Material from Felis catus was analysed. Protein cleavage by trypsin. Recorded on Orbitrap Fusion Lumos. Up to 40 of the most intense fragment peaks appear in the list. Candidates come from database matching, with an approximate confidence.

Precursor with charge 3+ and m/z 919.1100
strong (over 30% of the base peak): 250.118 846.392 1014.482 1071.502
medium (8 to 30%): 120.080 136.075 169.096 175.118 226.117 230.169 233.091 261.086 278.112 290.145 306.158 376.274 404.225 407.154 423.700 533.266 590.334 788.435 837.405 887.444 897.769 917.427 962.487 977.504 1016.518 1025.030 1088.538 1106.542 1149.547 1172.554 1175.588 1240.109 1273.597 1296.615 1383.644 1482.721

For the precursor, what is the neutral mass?
The value is 2754.308 Da, the product of (m/z − 1.00728) and 3.

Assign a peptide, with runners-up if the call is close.
NYEASVDRLTFSVTTGPAPSEEAGTR
Confidence in the match: high, 99%
Not ruled out: none close

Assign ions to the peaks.
120.080 = Imm-F | 136.075 = Imm-Y | 169.096 = int(PA) | 175.118 = y1 | 226.117 = int(GPA) | 250.118 = a2 | 261.086 = b2-NH3 | 278.112 = b2 | 404.225 = y4 | 407.154 = b3 | 423.700 = y8^2+ | 533.266 = y5 | 846.392 = y8 | 917.427 = y9 | 1014.482 = y10 | 1071.502 = y11 | 1149.547 = b10 | 1172.554 = y12 | 1273.597 = y13 | 1296.615 = b11 | 1383.644 = b12 | 1482.721 = b13

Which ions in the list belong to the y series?
y1, y4, y5, y8, y9, y10, y11, y12 and y13.

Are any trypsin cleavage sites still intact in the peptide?
1, located after R8.